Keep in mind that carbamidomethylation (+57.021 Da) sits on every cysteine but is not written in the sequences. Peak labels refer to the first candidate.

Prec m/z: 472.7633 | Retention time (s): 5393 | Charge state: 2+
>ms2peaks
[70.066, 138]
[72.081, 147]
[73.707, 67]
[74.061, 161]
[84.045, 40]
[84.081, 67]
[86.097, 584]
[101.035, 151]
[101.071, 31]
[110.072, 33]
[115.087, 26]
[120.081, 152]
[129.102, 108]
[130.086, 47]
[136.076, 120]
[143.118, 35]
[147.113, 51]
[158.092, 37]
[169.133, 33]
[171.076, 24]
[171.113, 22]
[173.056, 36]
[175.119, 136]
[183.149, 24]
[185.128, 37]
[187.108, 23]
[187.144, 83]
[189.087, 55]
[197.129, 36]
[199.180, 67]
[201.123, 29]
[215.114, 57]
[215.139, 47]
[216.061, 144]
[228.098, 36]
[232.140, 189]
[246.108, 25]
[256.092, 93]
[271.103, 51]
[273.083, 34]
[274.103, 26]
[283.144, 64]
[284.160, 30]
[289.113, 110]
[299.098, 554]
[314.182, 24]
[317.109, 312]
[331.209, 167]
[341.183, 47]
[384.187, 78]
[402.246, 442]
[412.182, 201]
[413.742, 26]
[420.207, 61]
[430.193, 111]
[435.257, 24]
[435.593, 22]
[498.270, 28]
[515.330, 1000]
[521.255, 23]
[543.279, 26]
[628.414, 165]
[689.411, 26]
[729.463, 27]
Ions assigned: [(175.12, "y1 +R"), (232.14, "y2 +G"), (331.21, "y3 +V"), (402.25, "y4 +A"), (515.33, "y5 +L"), (628.41, "y6 +I"), (729.46, "y7 +T"), (101.04, "b1 +[Carbamyl]-G"), (216.06, "b2 +D"), (317.11, "b3 +T"), (430.19, "b4 +I"), (543.28, "b5 +L"), (158.09, "y1-NH3"), (215.11, "y2-NH3"), (314.18, "y3-NH3"), (413.74, "y8-H2O^2"), (299.10, "b3-H2O"), (412.18, "b4-H2O"), (289.11, "a3"), (143.12, "AV-CO internal"), (171.11, "AV internal"), (185.13, "LA internal"), (187.14, "TI-CO internal"), (197.13, "TI-H2O internal"), (215.14, "TI internal"), (72.08, "imm V"), (74.06, "imm T"), (86.10, "imm L/I")]
ID: [Carbamyl]-GDTILAVGR 85%; else something else 15%
Elemental formula: C39H69N13O14
Calculated mass: 943.5087 Da
Error: +3.5 ppm
Cleavages seen: 8 of 8
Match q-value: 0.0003
Observed mass: 943.512 Da

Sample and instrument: Sampled organism(s): Nematostella vectensis. Proteins were cut into peptides with trypsin. Instrument: Q Exactive (fragmentation by HCD).